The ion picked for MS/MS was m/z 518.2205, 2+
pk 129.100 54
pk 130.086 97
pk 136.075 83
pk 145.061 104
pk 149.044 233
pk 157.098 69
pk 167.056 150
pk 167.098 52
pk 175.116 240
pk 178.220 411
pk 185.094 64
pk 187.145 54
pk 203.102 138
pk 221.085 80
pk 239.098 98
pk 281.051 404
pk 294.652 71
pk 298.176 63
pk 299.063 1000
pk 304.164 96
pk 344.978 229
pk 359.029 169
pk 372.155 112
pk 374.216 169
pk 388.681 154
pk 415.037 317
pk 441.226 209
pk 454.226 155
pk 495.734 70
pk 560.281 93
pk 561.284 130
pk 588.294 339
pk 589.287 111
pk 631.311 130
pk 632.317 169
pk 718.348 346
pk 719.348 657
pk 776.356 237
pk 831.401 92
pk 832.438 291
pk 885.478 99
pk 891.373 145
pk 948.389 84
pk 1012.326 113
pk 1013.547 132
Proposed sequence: SGDGMFHER (0.99)
PTMs: none | Theoretical neutral mass: 1034.4240 Da | Precursor error: +2.4 ppm | Bond coverage: 7 of 8 | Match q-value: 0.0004 | Protein match: Uncharacterized protein (I4F81_012795, A0ACC3CK66) | Residues: 366-374 | Neutral mass: 1034.426 Da
Ion assignments:
588.294: y4
175.116: y1
776.356: y6
441.226: y3
388.681: y6++
891.373: y7
145.061: b2
304.164: y2
948.389: y8
294.652: y4++

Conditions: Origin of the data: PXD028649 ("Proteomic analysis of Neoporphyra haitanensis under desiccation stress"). The sample was prepared from Pyropia haitanensis. The sample: material: thalli; treatment: hydrated (control). Protein cleavage by trypsin. Tandem mass spectra were obtained on Orbitrap Fusion Lumos by means of HCD fragmentation.